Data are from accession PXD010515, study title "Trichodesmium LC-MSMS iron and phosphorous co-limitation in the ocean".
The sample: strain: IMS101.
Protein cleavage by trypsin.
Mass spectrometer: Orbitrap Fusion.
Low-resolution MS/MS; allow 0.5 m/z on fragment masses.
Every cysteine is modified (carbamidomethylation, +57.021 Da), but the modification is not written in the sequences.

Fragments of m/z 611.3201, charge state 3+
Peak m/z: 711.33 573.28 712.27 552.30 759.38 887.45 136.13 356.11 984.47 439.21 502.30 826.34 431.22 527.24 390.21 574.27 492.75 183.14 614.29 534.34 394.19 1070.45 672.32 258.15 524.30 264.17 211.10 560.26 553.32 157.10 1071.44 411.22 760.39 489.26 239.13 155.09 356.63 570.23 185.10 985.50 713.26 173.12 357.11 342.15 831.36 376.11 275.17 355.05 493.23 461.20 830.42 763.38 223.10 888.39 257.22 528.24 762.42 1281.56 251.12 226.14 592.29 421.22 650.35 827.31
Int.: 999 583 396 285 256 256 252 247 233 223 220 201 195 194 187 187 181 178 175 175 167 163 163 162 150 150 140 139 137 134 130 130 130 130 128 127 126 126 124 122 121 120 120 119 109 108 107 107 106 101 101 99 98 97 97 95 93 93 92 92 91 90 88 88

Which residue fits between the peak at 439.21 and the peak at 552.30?
A difference of 113.09 is observed; it matches leucine or isoleucine (L/I), residue mass 113.08.

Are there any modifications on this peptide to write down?
The answer is no.

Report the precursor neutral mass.
M = (m/z − 1.00728) × 3 = 1830.938 Da.

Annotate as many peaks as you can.
157.10 [y1-H2O]; 173.12 [a2]; 183.14 [b2-H2O]; 264.17 [y5++]; 356.11 [y7++]; 390.21 [y4]; 411.22 [a4]; 421.22 [b4-H2O]; 439.21 [b4]; 524.30 [a5]; 527.24 [y5]; 534.34 [b5-H2O or b15+++]; 552.30 [b5]; 553.32 [b5 M+1]; 592.29 [y11++]; 614.29 [y6]; 711.33 [y7]; 712.27 [y7 M+1]; 762.42 [b7]; 826.34 [y8]; 827.31 [y8 M+1]; 1070.45 [y10]; 1071.44 [y10 M+1]

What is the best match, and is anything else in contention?
SLTHLPIMIDPSHGTGR
Assignment confidence: 99%

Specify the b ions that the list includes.
b4, b5 and b7.

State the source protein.
3-deoxy-D-arabinoheptulosonate-7-phosphate synthase (Tery_0171, Q11A11), residues 269 to 285.

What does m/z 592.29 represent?
m/z 592.29, ion y11++, the last 11 residues (IMIDPSHGTGR), charge 2+.